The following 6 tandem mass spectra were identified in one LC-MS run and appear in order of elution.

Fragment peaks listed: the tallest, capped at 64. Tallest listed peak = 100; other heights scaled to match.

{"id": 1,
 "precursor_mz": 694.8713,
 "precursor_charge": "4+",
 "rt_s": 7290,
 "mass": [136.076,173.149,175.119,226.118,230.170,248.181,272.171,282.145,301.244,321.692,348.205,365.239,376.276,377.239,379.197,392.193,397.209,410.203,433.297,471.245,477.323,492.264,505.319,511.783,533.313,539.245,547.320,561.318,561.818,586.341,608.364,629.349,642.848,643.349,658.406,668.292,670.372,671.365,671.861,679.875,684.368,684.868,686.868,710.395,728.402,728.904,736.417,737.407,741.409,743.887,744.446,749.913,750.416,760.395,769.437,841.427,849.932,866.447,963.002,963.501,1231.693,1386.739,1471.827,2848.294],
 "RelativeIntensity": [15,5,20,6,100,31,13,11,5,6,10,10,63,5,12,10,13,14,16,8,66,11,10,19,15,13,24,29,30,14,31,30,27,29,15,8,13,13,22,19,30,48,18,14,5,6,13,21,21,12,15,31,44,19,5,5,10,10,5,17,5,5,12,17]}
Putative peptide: [TMT6plex]-GQPREPQVYTLPPSQEEMTK[TMT6plex] selected as M+3, probability 90%
Mods: a TMT 6/10/11-plex tag on the N-terminus and a TMT 6/10/11-plex tag on K20
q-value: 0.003
Order not shown by the fragments: G1-Q7, T10-L11, P12-Q15
Peak annotations:
230.170: tag ion
477.323: y2
376.276: y1
684.868: b10-18(2+) iso1
750.416: b11(2+) iso1
608.364: y3
749.913: b11(2+)
684.368: b10-18(2+)
561.818: b8(2+) iso1
561.318: b8(2+)
643.349: b9(2+) iso1
642.848: b9(2+)
737.407: y4
511.783: b7(2+)
136.076: Imm-Y
410.203: internal PPSQ
539.245: internal PPSQE
282.145: internal PPS
866.447: y5
668.292: internal PPSQEE

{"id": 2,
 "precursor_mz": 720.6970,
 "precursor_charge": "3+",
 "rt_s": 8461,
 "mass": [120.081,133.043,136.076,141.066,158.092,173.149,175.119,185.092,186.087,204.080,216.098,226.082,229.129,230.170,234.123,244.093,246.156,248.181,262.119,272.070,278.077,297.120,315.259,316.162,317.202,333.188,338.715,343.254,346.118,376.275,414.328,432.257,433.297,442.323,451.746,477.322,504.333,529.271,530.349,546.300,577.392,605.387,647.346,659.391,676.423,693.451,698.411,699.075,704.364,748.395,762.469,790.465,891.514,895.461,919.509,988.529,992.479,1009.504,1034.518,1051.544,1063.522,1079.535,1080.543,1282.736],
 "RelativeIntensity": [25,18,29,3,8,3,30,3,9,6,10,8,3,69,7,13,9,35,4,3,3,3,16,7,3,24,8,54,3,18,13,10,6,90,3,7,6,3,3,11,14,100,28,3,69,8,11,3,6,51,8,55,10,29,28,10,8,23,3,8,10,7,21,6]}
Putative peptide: [TMT6plex]-LVYANEC[Carbamidomethyl]ANFTTNVSAR selected as M+1, probability 99%
Mods: a TMT 6/10/11-plex tag on the N-terminus and carbamidomethylation on C7
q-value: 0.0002
Order not shown by the fragments: none
Peak annotations:
605.387: b3
442.323: b2
230.170: tag ion
676.423: b4
790.465: b5
343.254: b1
748.395: y7
175.119: y1
136.076: Imm-Y
895.461: y8
919.509: b6
647.346: y6
120.081: Imm-F
333.188: y3
1009.504: y9
1080.543: y10
133.043: Imm-C(cam)
315.259: a1
577.392: a3
414.328: a2
244.093: internal NE
546.300: y5
1063.522: y10-17
891.514: a6
216.098: internal TN
432.257: y4
246.156: y2
186.087: internal AN
226.082: internal NE-18
1051.544: a7
158.092: y1-17
992.479: y9-17
762.469: a5
316.162: y3-17
1079.535: b7
234.123: internal NF-28
262.119: internal NF
529.271: y5-17
346.118: internal C[Carbamidomethyl]AN
229.129: y2-17

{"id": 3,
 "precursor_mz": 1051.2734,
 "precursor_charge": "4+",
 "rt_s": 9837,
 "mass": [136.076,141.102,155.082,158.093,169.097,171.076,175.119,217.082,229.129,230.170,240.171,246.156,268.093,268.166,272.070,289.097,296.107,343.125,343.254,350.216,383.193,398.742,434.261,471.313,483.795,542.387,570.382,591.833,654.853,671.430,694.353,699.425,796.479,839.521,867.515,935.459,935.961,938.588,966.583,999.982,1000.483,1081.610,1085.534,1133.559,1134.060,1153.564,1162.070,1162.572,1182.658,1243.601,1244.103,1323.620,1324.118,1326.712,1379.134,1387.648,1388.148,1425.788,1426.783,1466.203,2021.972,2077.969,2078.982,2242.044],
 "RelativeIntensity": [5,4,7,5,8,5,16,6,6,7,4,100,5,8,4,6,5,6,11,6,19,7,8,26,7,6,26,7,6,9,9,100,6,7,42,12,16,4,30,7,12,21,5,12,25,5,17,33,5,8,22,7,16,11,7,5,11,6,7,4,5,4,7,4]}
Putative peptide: [TMT6plex]-LQVEPAVDTSGVQC[Carbamidomethyl]YGPGIEGQGVFREATTEFSVDAR selected as M+3, probability 98%
Mods: a TMT 6/10/11-plex tag on the N-terminus and carbamidomethylation on C14
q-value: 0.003
Order not shown by the fragments: S10-G11, P17-I19, G21-E31, F32-D35
Peak annotations:
699.425: b4
246.156: y2
867.515: b6
1162.572: y22(2+) iso1
966.583: b7
471.313: b2
570.382: b3
1134.060: y21(2+) iso1
1244.103: y23(2+) iso1
1081.610: b8
383.193: internal PAVD
1162.070: y22(2+)
935.961: y17(2+) iso1
175.119: y1
1324.118: y24(2+) iso1
1000.483: y18(2+) iso1
935.459: y17(2+)
1133.559: y21(2+)
1388.148: y25(2+) iso1
343.254: b1
1326.712: b11
671.430: a4
694.353: y6
169.097: internal PA
1243.601: y23(2+)
268.166: internal PAV
839.521: a6
1379.134: y25-17(2+)
230.170: tag ion
1323.620: y24(2+)
155.082: internal GP
999.982: y18(2+)
1426.783: b12 iso1
542.387: a3
289.097: internal QC[Carbamidomethyl]
1425.788: b12
796.479: b5
229.129: y2-17
217.082: internal DT
1387.648: y25(2+)
136.076: Imm-Y
1153.564: y22-17(2+)
158.093: y1-17
1182.658: b9
938.588: a7
141.102: internal PA-28

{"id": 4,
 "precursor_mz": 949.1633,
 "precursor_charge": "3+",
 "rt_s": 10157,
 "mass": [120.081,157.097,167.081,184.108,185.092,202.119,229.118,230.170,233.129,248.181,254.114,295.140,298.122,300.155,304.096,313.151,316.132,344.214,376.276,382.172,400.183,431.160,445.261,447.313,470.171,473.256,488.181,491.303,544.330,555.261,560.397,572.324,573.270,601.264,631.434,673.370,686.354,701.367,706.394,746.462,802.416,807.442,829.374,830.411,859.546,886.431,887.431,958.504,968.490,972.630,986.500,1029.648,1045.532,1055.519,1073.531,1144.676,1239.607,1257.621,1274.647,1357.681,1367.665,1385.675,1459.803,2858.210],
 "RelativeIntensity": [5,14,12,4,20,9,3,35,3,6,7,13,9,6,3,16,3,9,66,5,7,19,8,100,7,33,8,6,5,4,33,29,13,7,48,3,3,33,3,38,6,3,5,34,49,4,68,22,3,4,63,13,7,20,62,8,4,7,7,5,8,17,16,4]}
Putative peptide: [TMT6plex]-NEVEEGVSPSQPSMDGILDAIAK[TMT6plex] selected as M+1, probability 99%
Mods: a TMT 6/10/11-plex tag on the N-terminus and a TMT 6/10/11-plex tag on K23
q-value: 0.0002
Order not shown by the fragments: P9-S10, P12-M14
Peak annotations:
447.313: y2
887.431: b6
376.276: y1
986.500: b7
1073.531: b8
859.546: y6
631.434: y4
746.462: y5
230.170: tag ion
830.411: b5
701.367: b4
473.256: b2
560.397: y3
572.324: b3
958.504: a7
1055.519: b8-18
185.092: internal SP
431.160: internal PSMD
1385.675: b11
313.151: internal PSQ
1459.803: y12
157.097: internal GV
1029.648: y8
295.140: internal PSQ-18
167.081: internal SP-18
298.122: internal PSM-18
344.214: b1
1367.665: b11-18
445.261: a2
488.181: internal PSMDG
1144.676: y9
601.264: internal PSMDGI
1045.532: a8
1257.621: b10
400.183: internal SPSQ
802.416: a5
300.155: internal LDA
544.330: a3
1357.681: a11
972.630: y7
1239.607: b10-18
304.096: internal MDG
316.132: internal PSM
229.118: internal EV
968.490: b7-18
673.370: y11-17(2+)

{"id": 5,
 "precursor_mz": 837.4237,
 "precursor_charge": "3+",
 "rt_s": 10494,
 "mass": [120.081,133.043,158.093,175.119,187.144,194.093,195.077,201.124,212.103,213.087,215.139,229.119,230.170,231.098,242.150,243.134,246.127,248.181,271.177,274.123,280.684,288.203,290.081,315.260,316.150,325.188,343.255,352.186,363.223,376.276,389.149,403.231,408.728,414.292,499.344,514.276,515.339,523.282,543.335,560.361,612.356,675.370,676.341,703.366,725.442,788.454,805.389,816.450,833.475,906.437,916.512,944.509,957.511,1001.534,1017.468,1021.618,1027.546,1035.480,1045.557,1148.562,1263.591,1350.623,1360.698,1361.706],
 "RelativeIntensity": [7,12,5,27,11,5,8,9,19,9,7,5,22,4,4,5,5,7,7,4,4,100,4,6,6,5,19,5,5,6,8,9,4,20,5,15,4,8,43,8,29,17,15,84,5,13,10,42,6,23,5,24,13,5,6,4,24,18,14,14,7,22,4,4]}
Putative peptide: [TMT6plex]-IAEC[Carbamidomethyl]LQTISDLETEC[Carbamidomethyl]LDLR selected as M+2, probability 99%
Mods: a TMT 6/10/11-plex tag on the N-terminus, carbamidomethylation on C4 and carbamidomethylation on C15
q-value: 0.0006
Order not shown by the fragments: C15-L16
Peak annotations:
288.203: y2
703.366: b4
543.335: b3
816.450: b5
175.119: y1
1027.546: b7-18
944.509: b6
906.437: y7
230.170: tag ion
1350.623: y11
414.292: b2
343.255: b1
1035.480: y8
675.370: a4
676.341: y5
1045.557: b7
1148.562: y9
788.454: a5
133.043: Imm-C(cam)
187.144: internal TI-28
805.389: y6
403.231: y3
213.087: internal ET-18
201.124: internal IS
389.149: internal C[Carbamidomethyl]LD
1263.591: y10
271.177: y2-17
215.139: internal TI
315.260: a1
316.150: internal ISD
1017.468: y8-18
243.134: internal LE
246.127: internal C[Carbamidomethyl]L-28
158.093: y1-17
916.512: a6
229.119: internal DL
515.339: a3
1361.706: b10 iso1
1360.698: b10
274.123: internal C[Carbamidomethyl]L
290.081: internal EC[Carbamidomethyl]
231.098: internal ET
242.150: internal LQ

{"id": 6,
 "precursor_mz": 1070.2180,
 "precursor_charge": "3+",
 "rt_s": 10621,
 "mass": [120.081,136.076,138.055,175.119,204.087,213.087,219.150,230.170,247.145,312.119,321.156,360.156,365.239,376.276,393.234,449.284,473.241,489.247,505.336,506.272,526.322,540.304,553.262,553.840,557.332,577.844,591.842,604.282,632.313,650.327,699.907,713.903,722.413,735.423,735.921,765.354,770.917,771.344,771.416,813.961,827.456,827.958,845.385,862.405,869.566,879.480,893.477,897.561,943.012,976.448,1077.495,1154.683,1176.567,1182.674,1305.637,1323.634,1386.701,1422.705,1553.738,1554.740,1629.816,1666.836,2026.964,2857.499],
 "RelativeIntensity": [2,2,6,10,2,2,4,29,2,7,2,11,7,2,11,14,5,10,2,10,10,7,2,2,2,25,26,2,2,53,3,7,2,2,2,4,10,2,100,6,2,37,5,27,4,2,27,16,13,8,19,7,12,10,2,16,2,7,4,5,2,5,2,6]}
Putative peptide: [TMT6plex]-YFK[TMT6plex]PGMPFDLMVFVTNPDGSPAYR selected as M+1, probability 99%
Mods: a TMT 6/10/11-plex tag on the N-terminus and a TMT 6/10/11-plex tag on K3
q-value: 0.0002
Order not shown by the fragments: P4-G5, P7-F8, G19-S20, P21-Y23
Peak annotations:
771.416: b9(2+)
650.327: y6
827.958: b10(2+)
230.170: tag ion
893.477: b11(2+)
862.405: y8
591.842: b6(2+)
1077.495: y10
1323.634: y12
897.561: b3
449.284: b3(2+)
943.012: b12(2+)
1176.567: y11
360.156: internal PFD
393.234: b1
526.322: b5(2+)
506.272: y4
175.119: y1
1182.674: b6
489.247: y4-17
976.448: y9
1154.683: a6
713.903: b8(2+)
365.239: a1
540.304: b2
1422.705: y13
845.385: y8-17
473.241: internal PFDL
1554.740: y14 iso1
1666.836: y15
869.566: a3
765.354: y7
1553.738: y14
219.150: internal VF-28
120.081: Imm-F
213.087: internal PD
247.145: internal VF
136.076: Imm-Y
604.282: internal PFDLM
321.156: y2-17
505.336: internal FK[TMT6plex]
632.313: y6-18

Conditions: Sample: Homo sapiens. Sample details: material: lung tissue; clinical group: never-smoker lung adenocarcinoma without EGFR or ALK alteration; extract: tryptic peptides, high-pH reversed-phase fraction, global proteome; fraction: 4. Protease used: trypsin. Instrument: Q Exactive (fragmentation by HCD).